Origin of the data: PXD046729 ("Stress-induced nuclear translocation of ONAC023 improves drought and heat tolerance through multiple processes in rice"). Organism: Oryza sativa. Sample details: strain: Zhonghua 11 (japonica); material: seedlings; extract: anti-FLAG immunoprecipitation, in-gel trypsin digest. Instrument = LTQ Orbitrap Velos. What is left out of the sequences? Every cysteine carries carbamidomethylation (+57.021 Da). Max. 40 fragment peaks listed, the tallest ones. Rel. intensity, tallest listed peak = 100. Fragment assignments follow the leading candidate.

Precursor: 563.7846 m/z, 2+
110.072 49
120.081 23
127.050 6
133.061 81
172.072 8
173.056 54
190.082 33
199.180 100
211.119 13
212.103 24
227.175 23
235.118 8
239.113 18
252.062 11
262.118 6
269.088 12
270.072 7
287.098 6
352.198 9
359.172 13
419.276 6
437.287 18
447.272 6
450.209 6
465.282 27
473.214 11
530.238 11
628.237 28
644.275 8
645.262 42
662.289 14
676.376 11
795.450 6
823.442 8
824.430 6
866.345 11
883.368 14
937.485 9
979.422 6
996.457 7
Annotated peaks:
y1 133.061
y2 190.082
b2 227.175
b7 937.485
y2-H2O 172.072
y2-NH3 173.056
y7-NH3 883.368
y8-NH3 996.457
a2 199.180
Sequences that fit: {"ILRTLPY[Phospho]GN": "55%", "ILRT[Phospho]LPYGN": "35%"}
Positional isomers that this scan does not fully resolve.